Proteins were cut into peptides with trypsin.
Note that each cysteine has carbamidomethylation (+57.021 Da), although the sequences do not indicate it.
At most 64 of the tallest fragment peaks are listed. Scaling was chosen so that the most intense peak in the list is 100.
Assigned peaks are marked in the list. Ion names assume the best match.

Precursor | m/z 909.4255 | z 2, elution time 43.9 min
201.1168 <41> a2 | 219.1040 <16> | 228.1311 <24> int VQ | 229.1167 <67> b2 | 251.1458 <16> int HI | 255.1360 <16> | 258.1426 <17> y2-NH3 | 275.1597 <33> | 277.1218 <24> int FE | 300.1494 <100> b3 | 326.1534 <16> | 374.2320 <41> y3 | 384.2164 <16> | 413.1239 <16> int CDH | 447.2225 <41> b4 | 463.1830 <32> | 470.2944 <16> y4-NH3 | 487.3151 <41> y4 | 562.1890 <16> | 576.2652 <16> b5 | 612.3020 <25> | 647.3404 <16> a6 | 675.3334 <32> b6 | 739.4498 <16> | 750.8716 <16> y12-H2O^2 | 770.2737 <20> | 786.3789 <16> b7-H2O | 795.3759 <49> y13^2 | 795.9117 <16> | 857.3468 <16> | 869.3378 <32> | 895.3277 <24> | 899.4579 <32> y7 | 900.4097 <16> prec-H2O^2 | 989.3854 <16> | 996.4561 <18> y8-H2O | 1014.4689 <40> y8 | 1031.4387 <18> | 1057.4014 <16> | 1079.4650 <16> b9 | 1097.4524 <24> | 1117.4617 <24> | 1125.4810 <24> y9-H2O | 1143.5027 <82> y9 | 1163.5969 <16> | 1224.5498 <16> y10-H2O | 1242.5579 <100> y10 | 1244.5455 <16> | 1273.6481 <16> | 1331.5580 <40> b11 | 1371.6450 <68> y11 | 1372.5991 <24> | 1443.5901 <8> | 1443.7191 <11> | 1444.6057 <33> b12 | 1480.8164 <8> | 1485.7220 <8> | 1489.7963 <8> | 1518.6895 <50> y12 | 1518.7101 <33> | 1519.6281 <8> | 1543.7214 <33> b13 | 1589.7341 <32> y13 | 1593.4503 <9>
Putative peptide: DIAFEVEDCDHIVQK (confident)
Formula: C78H120N20O28S
Share of listed intensity explained: 68%
Bond coverage: 11 of 14
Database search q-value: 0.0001
Measured neutral mass: 1816.836 Da